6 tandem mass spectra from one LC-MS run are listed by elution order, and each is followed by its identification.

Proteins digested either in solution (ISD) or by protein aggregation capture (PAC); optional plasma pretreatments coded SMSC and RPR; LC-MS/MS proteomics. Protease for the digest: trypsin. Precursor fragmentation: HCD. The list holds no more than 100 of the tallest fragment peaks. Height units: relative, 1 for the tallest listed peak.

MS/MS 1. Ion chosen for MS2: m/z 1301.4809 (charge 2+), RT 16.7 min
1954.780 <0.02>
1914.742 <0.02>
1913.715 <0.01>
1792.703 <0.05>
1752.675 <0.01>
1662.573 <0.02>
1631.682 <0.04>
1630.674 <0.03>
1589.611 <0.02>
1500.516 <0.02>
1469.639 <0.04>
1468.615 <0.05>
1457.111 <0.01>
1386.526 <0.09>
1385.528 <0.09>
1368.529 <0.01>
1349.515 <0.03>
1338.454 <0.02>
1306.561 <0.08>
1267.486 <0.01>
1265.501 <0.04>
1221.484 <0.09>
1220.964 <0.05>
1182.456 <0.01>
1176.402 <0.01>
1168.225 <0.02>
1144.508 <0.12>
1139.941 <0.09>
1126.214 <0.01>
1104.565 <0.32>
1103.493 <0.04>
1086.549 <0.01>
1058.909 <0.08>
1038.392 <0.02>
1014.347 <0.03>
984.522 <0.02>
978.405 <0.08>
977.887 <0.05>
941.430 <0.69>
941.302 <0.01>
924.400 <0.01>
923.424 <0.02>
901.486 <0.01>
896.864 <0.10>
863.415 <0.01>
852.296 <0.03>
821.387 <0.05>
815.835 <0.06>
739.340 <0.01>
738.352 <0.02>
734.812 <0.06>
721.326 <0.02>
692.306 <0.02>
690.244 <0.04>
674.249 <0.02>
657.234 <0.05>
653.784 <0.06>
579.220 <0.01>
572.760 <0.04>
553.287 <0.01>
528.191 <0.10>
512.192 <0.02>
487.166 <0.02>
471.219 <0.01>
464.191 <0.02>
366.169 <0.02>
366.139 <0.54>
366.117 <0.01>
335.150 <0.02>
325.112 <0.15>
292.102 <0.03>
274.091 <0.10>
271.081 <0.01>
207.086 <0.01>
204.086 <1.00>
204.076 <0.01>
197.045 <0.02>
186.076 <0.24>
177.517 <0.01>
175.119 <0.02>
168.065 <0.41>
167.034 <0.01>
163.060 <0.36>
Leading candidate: NC[Carbamidomethyl]TDIDEC[Carbamidomethyl]R plus an N-glycan near 1420 Da; its composition is open 0.90
Peak assignments: 175.119 y1 | 335.150 y2 | 464.191 y3 | 579.220 y4 | 692.306 y5 | 168.065 oxonium HexNAc-2H2O | 186.076 oxonium HexNAc-H2O | 204.086 oxonium HexNAc | 366.139 oxonium HexHexNAc | 528.191 oxonium Hex2HexNAc | 1182.456 Y0 | 1385.528 Y1 | 1386.526 Y1 isotope

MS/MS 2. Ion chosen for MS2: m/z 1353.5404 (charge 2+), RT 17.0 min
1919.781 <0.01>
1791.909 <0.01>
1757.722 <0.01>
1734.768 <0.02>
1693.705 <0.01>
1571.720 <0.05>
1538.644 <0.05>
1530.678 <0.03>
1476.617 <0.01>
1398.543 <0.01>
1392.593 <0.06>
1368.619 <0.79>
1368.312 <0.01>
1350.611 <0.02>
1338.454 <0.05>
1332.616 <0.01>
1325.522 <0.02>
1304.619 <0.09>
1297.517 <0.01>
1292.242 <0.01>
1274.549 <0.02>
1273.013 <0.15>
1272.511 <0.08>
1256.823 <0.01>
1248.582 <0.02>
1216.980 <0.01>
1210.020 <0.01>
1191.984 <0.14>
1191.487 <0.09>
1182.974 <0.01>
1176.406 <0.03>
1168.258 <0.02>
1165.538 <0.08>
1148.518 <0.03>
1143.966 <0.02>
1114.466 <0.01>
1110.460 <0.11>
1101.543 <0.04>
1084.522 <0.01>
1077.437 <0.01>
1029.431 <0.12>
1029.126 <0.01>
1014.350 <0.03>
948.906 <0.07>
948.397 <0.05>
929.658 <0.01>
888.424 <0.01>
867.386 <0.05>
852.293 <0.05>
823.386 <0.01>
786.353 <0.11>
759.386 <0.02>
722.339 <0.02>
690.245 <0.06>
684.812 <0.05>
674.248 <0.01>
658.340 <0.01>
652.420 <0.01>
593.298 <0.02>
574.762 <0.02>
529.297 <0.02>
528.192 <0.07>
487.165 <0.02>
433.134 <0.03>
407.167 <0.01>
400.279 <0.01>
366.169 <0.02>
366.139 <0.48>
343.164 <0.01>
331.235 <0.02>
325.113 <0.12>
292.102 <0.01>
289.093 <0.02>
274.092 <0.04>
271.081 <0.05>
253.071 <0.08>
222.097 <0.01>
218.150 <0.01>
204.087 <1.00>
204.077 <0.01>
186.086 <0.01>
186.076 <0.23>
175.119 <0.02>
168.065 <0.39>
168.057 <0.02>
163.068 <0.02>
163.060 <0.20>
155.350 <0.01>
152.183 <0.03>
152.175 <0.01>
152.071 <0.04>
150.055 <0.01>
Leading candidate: VNETEM[Oxidation]DIAK plus an N-glycan near 1541 Da; its composition is open 0.90
Peak assignments: 218.150 y2 | 331.235 y3 | 593.298 y5 | 722.339 y6 | 823.386 y7 | 343.164 b3 | 948.397 b8 | 529.297 y5-CH4SO | 658.340 y6-CH4SO | 759.386 y7-CH4SO | 168.065 oxonium HexNAc-2H2O | 186.076 oxonium HexNAc-H2O | 204.087 oxonium HexNAc | 366.139 oxonium HexHexNAc | 528.192 oxonium Hex2HexNAc | 684.812 Y1^2 | 786.353 Y2^2 | 867.386 Y3^2 | 1029.431 Y5^2 | 1165.538 Y0 | 1368.619 Y1 | 1571.720 Y2

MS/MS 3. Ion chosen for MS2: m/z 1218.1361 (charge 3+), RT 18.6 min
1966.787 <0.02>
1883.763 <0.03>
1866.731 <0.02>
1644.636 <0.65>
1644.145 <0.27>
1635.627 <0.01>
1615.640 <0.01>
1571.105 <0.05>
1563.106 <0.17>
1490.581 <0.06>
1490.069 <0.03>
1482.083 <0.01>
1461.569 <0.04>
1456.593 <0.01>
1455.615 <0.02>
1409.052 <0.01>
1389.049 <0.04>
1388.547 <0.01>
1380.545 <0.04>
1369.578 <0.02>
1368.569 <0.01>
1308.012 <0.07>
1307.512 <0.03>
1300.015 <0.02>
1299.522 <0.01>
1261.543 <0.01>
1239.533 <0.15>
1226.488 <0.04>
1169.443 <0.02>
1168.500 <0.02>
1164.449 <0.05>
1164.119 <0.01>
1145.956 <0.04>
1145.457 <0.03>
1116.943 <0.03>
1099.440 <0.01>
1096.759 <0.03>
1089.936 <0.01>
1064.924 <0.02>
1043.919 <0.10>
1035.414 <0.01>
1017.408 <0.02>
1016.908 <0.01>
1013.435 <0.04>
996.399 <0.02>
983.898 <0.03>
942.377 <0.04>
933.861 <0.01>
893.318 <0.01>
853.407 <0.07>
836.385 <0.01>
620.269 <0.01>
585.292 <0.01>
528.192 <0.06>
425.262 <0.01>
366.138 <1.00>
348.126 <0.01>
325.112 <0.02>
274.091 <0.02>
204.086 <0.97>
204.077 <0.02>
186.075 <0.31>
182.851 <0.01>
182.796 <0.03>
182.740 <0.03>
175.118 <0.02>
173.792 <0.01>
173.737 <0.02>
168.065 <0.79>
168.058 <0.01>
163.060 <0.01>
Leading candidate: GPN[Glycan:HexNAc4Hex5Fuc1]C[Carbamidomethyl]SEPEC[Carbamidomethyl]PGNC[Carbamidomethyl]HLR 0.90
Mass error: -1.1 ppm; Order taken from the database: G1-N3, P7-E8, P10-N12, H14-L15
Peak assignments: 175.118 y1 | 425.262 y3 | 585.292 y4 | 853.407 y7 | 1013.435 y8 | 1239.533 y10 | 620.269 y10^2 | 1368.569 y11 | 1455.615 y12 | 1615.640 y13 | 836.385 y7-NH3 | 168.065 oxonium HexNAc-2H2O | 186.075 oxonium HexNAc-H2O | 204.086 oxonium HexNAc | 366.138 oxonium HexHexNAc | 528.192 oxonium Hex2HexNAc | 942.377 Y0^2 | 1043.919 Y1^2 | 1116.943 Y1+Fuc^2 | 1145.457 Y2^2 | 1226.488 Y3^2 | 1307.512 Y4^2 | 1388.547 Y5^2 | 1883.763 Y0 | 1145.956 Y2^2 isotope | 1308.012 Y4^2 isotope | 1369.578 y11 isotope | 1389.049 Y5^2 isotope

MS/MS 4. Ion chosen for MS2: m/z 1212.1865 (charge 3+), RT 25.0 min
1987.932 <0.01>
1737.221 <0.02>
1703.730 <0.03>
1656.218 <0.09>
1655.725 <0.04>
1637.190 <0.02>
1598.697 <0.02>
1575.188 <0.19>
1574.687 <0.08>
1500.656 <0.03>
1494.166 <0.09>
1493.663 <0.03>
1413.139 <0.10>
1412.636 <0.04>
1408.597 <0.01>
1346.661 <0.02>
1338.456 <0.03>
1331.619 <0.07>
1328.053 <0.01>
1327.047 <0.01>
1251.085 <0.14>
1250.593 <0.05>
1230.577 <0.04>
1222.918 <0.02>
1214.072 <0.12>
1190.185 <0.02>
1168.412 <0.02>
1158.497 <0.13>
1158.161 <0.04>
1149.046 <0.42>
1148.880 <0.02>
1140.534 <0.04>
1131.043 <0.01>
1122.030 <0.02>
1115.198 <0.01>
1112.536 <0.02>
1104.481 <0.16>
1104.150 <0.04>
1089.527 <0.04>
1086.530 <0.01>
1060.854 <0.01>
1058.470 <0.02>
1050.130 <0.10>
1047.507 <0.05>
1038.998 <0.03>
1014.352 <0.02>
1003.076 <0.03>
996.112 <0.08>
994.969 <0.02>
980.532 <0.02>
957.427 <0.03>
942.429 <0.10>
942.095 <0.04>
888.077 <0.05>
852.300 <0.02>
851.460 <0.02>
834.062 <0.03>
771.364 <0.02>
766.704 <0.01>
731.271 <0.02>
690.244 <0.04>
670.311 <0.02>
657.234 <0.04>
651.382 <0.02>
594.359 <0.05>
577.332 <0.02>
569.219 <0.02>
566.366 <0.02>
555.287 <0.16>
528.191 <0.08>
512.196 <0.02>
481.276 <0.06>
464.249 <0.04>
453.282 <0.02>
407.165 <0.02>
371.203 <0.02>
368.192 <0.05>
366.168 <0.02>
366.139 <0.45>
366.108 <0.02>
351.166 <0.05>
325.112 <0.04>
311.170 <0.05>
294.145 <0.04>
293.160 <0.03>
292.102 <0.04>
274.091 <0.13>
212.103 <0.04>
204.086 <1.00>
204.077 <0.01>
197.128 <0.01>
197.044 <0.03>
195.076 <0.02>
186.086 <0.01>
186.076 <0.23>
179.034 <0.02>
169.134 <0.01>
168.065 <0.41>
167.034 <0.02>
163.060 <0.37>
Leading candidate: NPVGLIGAENATGETDPSHSK carrying about 1541 Da of N-glycan of unsettled composition 0.90
Peak assignments: 371.203 y3 | 555.287 y5 | 670.311 y6 | 771.364 y7 | 957.427 y9 | 1058.470 y10 | 1500.656 y15 | 212.103 b2 | 311.170 b3 | 368.192 b4 | 481.276 b5 | 594.359 b6 | 651.382 b7 | 851.460 b9 | 195.076 b2-NH3 | 293.160 b3-H2O | 294.145 b3-NH3 | 351.166 b4-NH3 | 464.249 b5-NH3 | 577.332 b6-NH3 | 453.282 a5 | 566.366 a6 | 168.065 oxonium HexNAc-2H2O | 186.076 oxonium HexNAc-H2O | 204.086 oxonium HexNAc | 366.139 oxonium HexHexNAc | 528.191 oxonium Hex2HexNAc | 834.062 Y2^3 | 888.077 Y3^3 | 942.095 Y4^3 | 996.112 Y5^3 | 1047.507 Y0^2 | 1149.046 Y1^2 | 1250.593 Y2^2 | 1331.619 Y3^2 | 1412.636 Y4^2 | 1493.663 Y5^2 | 169.134 internal PV-CO | 186.086 internal NA | 197.128 internal PV | 942.429 Y4^3 isotope | 1251.085 Y2^2 isotope | 1413.139 Y4^2 isotope | 1494.166 Y5^2 isotope

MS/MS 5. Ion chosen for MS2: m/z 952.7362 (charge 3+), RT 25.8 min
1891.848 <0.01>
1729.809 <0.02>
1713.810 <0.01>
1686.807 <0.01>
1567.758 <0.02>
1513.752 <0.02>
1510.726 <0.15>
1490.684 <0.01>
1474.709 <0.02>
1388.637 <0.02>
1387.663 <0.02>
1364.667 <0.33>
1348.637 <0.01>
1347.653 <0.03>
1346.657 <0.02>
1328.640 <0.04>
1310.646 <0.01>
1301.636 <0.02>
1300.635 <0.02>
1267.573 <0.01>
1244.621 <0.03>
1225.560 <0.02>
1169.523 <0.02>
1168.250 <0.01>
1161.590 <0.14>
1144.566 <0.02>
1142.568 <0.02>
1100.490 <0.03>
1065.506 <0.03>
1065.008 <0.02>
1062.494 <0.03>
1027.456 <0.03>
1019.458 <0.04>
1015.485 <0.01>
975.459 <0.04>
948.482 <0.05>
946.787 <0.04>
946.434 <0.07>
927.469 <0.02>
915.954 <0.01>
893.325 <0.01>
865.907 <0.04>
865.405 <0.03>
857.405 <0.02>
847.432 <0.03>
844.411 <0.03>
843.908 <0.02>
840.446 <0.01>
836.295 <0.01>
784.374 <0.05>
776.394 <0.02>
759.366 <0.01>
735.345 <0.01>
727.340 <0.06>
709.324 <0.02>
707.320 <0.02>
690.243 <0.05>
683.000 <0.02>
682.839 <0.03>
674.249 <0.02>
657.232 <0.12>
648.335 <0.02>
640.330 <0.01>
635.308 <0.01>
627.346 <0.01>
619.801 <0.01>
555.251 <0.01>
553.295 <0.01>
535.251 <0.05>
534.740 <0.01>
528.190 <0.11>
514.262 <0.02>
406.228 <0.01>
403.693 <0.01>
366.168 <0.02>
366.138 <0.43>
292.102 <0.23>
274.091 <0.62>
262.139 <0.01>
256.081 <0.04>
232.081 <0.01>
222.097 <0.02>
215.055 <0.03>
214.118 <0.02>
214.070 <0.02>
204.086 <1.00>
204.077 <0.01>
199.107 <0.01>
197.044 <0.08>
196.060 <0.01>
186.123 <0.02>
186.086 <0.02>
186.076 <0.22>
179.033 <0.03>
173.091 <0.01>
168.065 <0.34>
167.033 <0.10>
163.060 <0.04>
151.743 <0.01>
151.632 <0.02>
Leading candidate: N[Glycan:HexNAc3Hex4Fuc1NeuAc1]VTAQIC[Carbamidomethyl]IDK 0.90
Mass error: -0.7 ppm; Order taken from the database: N1-V2, C7-I8
Peak assignments: 262.139 y2 | 535.251 y4 | 648.335 y5 | 776.394 y6 | 847.432 y7 | 948.482 y8 | 214.118 b2 | 514.262 b5 | 627.346 b6 | 1015.485 b9 | 759.366 y6-NH3 | 186.123 a2 | 168.065 oxonium HexNAc-2H2O | 186.076 oxonium HexNAc-H2O | 204.086 oxonium HexNAc | 274.091 oxonium NeuAc-H2O | 292.102 oxonium NeuAc | 366.138 oxonium HexHexNAc | 528.190 oxonium Hex2HexNAc | 657.232 oxonium HexHexNAcNeuAc | 682.839 Y1^2 | 784.374 Y2^2 | 857.405 Y2+Fuc^2 | 865.405 Y3^2 | 946.434 Y4^2 | 1027.456 Y5^2 | 1161.590 Y0 | 1364.667 Y1 | 1510.726 Y1+Fuc | 1567.758 Y2 | 1713.810 Y2+Fuc | 1729.809 Y3 | 1891.848 Y4 | 173.091 internal TA | 865.907 Y3^2 isotope

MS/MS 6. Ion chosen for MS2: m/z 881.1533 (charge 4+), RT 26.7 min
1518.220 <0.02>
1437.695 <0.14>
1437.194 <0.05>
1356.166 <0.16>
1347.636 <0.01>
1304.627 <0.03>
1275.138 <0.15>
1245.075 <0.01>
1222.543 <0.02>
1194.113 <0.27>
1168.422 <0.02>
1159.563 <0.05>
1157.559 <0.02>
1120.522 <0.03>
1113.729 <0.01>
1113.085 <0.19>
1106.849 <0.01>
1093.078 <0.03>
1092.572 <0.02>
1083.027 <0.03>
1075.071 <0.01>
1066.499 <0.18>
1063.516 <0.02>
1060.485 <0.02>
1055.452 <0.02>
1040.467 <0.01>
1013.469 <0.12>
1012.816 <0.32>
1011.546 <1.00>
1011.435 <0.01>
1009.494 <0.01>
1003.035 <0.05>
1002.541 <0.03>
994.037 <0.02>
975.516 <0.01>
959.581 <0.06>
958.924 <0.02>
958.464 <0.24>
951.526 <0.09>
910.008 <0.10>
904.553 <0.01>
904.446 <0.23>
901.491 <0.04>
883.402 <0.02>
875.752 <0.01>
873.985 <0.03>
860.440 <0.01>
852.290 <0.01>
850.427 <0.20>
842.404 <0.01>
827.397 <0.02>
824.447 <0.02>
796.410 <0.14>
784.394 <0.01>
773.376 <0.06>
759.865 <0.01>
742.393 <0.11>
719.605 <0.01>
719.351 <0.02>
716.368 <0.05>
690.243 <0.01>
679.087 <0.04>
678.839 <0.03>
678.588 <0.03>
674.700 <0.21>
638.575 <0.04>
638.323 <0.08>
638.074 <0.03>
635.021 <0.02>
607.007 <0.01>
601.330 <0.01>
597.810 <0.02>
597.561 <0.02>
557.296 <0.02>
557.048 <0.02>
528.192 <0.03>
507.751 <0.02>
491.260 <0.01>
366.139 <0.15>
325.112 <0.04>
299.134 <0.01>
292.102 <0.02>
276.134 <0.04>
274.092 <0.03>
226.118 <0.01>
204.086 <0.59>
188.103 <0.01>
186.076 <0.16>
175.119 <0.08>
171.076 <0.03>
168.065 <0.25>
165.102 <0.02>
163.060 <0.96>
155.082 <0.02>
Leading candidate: FQVNNTRPPHVQLLR carrying about 1703 Da of N-glycan of unsettled composition 0.90
Peak assignments: 175.119 y1 | 959.581 y8 | 276.134 b2 | 860.440 b7 | 168.065 oxonium HexNAc-2H2O | 186.076 oxonium HexNAc-H2O | 204.086 oxonium HexNAc | 366.139 oxonium HexHexNAc | 528.192 oxonium Hex2HexNAc | 557.048 Y2^4 | 597.561 Y3^4 | 607.007 Y0^3 | 638.074 Y4^4 | 674.700 Y1^3 | 678.588 Y5^4 | 742.393 Y2^3 | 796.410 Y3^3 | 850.427 Y4^3 | 904.446 Y5^3 | 910.008 Y0^2 | 1011.546 Y1^2 | 1113.085 Y2^2 | 1194.113 Y3^2 | 1275.138 Y4^2 | 1356.166 Y5^2 | 557.296 Y2^4 isotope | 597.810 Y3^4 isotope | 678.839 Y5^4 isotope | 679.087 Y5^4 2nd isotope